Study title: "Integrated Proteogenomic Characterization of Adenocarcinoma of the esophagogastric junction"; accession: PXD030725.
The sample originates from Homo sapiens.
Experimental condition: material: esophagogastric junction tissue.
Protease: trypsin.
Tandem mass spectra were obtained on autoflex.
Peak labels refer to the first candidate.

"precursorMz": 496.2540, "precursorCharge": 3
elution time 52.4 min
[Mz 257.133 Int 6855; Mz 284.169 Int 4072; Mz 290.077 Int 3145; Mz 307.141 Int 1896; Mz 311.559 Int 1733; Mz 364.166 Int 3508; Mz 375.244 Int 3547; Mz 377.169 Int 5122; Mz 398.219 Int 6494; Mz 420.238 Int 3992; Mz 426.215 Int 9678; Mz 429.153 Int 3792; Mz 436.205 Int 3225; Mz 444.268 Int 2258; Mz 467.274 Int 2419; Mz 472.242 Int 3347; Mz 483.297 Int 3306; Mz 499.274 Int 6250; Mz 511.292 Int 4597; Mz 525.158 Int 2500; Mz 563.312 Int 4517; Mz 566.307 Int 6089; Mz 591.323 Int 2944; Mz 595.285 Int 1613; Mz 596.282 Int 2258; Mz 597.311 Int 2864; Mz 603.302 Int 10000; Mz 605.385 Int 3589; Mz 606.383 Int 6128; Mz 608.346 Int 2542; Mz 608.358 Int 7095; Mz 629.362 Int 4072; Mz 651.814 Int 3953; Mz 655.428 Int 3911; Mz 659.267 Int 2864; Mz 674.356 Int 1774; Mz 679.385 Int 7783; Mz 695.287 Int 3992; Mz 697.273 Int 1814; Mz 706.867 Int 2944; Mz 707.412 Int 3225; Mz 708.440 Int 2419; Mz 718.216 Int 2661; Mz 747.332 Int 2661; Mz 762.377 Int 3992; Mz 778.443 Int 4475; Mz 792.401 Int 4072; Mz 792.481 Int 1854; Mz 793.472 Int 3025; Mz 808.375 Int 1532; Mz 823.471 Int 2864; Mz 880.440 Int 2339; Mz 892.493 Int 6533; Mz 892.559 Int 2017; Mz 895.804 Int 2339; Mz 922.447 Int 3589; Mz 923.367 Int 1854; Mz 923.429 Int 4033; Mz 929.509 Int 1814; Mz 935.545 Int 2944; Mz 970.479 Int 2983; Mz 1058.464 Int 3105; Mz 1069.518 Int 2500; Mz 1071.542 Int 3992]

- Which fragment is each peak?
  307.141 y2; 566.307 b5; 603.302 y9++; 651.814 y10++; 679.385 b6; 695.287 y5; 792.481 b7; 808.375 y6

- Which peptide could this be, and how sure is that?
  ALPHFILVEC[Carbamidomethyl]C[Carbamidomethyl]K (prob. 0.99)

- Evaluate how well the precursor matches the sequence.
  Taking 496.2564 as the calculated m/z, the error equals -4.7 ppm.

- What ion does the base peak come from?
  For m/z 603.302, the assignment is y9++: the last 9 residues (HFILVECCK), charge 2+.